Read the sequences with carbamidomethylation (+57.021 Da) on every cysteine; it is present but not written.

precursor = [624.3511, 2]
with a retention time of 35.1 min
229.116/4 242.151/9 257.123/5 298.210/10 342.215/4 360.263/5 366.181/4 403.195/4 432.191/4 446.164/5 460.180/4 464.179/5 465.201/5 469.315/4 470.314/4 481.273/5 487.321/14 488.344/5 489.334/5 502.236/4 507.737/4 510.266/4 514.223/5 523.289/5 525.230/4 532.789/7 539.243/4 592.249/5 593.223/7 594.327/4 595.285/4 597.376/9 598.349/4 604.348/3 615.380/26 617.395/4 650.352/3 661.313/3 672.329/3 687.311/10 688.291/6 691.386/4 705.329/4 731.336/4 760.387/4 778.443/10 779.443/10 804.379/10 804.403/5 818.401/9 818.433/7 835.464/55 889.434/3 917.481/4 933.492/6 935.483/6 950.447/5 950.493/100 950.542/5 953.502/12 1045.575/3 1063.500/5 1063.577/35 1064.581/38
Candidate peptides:
- AIIDGYQQLVK | 99%
Modifications: none; Calculated monoisotopic mass: 1246.6921 Da; Precursor mass error: -3.6 ppm; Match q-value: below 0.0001; Specificity: one end was not made by the enzyme
Assignments: internal ID 229.116, internal QL 242.151, internal QQ 257.123, b3 298.210, internal DGYQ 464.179, y4-H2O 469.315, y4 487.321, y9-H2O^2+ 523.289, y5-NH3 598.349, y5 615.380, y6 778.443, y7-NH3 818.433, y7 835.464, b8 889.434, y8 950.493, y9-H2O 1045.575, y9 1063.577, y9 isotope 1064.581

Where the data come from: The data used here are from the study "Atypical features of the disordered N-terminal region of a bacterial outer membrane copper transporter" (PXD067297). Sample origin: Caulobacter vibrioides NA1000. Experimental condition: strain: NA1000; medium: PYE. Cleaved with trypsin. Instrument used: timsTOF Pro.